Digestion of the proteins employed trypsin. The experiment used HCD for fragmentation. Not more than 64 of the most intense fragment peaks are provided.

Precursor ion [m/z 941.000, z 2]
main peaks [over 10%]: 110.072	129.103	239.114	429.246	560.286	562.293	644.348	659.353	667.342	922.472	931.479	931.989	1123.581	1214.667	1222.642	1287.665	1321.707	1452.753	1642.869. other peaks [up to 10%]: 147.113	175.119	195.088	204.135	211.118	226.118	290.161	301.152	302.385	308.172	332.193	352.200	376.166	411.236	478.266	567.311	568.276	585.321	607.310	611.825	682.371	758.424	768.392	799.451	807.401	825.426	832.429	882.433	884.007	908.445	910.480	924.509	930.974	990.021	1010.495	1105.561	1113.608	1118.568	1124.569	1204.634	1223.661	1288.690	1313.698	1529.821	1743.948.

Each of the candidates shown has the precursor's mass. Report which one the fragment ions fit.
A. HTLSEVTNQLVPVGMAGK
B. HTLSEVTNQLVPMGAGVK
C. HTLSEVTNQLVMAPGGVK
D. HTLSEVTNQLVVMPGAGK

D, namely HTLSEVTNQLVVMPGAGK.

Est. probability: 99%
Fragment matches: 429.25 is y5; 931.99 is prec-H2O²⁺; 560.29 is y6; 1452.75 is b13; 239.11 is b2; 1321.71 is b12; 1222.64 is b11; 659.35 is y7; 110.07 is imm. H; 1642.87 is y16; 129.10 is y1-H2O; 1123.58 is b10; 1214.67 is y12; 667.34 is b6; 562.29 is b10²⁺; 758.42 is y8; 204.14 is y2; 1113.61 is y11; 1529.82 is y15; 1010.50 is b9; 568.28 is b5; 226.12 is PGA internal; 1743.95 is y17; 882.43 is b8; 768.39 is b7; 1105.56 is b10-H2O; 611.83 is b11²⁺; 352.20 is b3; 147.11 is y1; 1204.63 is b11-H2O; 211.12 is a2; 332.19 is y4